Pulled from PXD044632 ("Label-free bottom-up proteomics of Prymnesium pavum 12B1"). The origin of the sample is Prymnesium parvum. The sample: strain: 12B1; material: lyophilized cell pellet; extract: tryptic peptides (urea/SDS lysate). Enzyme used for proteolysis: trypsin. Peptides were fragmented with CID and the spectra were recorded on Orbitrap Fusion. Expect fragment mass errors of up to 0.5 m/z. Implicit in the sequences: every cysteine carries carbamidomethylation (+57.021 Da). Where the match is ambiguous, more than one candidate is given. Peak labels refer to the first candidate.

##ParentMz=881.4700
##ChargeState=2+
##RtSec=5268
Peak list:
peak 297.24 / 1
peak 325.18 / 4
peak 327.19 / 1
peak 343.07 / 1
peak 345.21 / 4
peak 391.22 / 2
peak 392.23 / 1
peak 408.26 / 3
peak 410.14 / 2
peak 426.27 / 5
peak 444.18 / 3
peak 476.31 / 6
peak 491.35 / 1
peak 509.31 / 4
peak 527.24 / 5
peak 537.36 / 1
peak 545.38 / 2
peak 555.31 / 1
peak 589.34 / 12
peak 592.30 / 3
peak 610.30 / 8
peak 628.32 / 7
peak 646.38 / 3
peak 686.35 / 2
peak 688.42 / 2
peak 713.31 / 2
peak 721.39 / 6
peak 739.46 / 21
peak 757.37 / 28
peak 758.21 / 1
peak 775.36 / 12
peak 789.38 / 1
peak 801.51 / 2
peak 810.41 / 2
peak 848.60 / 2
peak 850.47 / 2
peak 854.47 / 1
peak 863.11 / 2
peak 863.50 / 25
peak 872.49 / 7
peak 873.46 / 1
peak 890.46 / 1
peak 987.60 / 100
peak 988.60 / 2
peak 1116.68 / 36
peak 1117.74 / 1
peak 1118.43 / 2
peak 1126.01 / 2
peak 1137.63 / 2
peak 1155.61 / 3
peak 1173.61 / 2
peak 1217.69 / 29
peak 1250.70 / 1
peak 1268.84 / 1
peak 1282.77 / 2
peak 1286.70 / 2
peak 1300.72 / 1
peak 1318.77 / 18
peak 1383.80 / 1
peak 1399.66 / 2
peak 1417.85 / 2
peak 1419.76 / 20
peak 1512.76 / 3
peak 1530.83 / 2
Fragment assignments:
345.21: y3+ +LGR
476.31: y4+ +M
589.34: y5+ +L
688.42: y6+ +V
987.60: y9+ +PTT
1116.68: y10+ +E
1217.69: y11+ +T
1318.77: y12+ +T
1419.76: y13+ +T
810.41: y15++ +TV
444.18: b5+
545.38: b6+ +T
646.38: b7+ +T
775.36: b8+ +E
1173.61: b12+
1286.70: b13+ +L
1417.85: b14+ +M
1530.83: b15+ +L
801.51: y15-H2O++
325.18: b4-H2O+
426.27: b5-H2O+
527.24: b6-H2O+
628.32: b7-H2O+
757.37: b8-H2O+
854.47: b9-H2O+
1155.61: b12-H2O+
1512.76: b15-H2O+
758.21: b8-H2O+ M+1
988.60: y9+ M+1
1117.74: y10+ M+1
Peptide call: AATVTTTEPTTVLMLGR [confident]
Elemental formula: C75H132N20O26S; Precursor mass error: -5.0 ppm; Intensity explained: 73%; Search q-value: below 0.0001; Protein match: Cyclic nucleotide-binding domain-containing protein (AB1Y20_006980, A0AB34J013); Position in protein: 309-325